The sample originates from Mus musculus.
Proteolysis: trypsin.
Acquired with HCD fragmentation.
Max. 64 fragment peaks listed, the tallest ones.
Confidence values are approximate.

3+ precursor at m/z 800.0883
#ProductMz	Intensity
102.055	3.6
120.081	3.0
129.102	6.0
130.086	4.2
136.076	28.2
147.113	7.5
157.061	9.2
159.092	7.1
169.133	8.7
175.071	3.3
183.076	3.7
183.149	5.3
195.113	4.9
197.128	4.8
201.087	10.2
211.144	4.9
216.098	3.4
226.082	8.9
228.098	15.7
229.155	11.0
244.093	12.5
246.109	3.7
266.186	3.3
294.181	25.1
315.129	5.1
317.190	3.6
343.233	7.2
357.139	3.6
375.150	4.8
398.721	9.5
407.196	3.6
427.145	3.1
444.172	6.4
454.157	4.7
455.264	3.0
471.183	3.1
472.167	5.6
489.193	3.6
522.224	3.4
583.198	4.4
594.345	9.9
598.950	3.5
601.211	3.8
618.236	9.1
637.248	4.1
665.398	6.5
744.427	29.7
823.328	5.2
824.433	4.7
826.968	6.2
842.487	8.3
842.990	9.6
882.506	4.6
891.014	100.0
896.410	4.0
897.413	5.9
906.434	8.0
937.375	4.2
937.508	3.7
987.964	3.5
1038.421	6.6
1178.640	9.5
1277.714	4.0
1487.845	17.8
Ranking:
#1 SSAENEPPVPLVGNWRPPQPVK	0.99
Modified residues: none | Monoisotopic mass: 2397.2441 Da | Precursor error: -0.4 ppm | Explained intensity: 74% | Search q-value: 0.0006 | Protein: Carbonic anhydrase 3 (Ca3, P16015) | Organism: Mus musculus | Measured neutral mass: 2397.243 Da | Specificity: one end was not made by the enzyme | Order not fixed by the main ion series: P8-V9, P10-L11, G13-R16, P17-Q19, P20-V21
What each peak is:
immonium E: 102.055
y1-H2O: 129.102
y1-NH3: 130.086
y1: 147.113
b2-H2O: 157.061
immonium W: 159.092
internal PV-CO: 169.133
b2: 175.071
internal AE-H2O: 183.076
internal PL-CO: 183.149
internal PP: 195.113
internal PV: 197.128
internal AE: 201.087
internal PL: 211.144
internal EN-CO: 216.098
internal EN-H2O: 226.082
b3-H2O: 228.098
y2-NH3: 229.155
internal EN: 244.093
b3: 246.109
internal PPV: 294.181
internal AEN: 315.129
y3: 343.233
b4-H2O: 357.139
b4: 375.150
internal AENE: 444.172
b5-H2O: 471.183
b5-NH3: 472.167
b5: 489.193
b6-NH3: 601.211
b6: 618.236
y6: 665.398
y13^2: 744.427
y15^2: 842.487
y15^2 iso1: 842.990
y16-NH3^2: 882.506
y16^2: 891.014
y10: 1178.640
y11: 1277.714
y13: 1487.845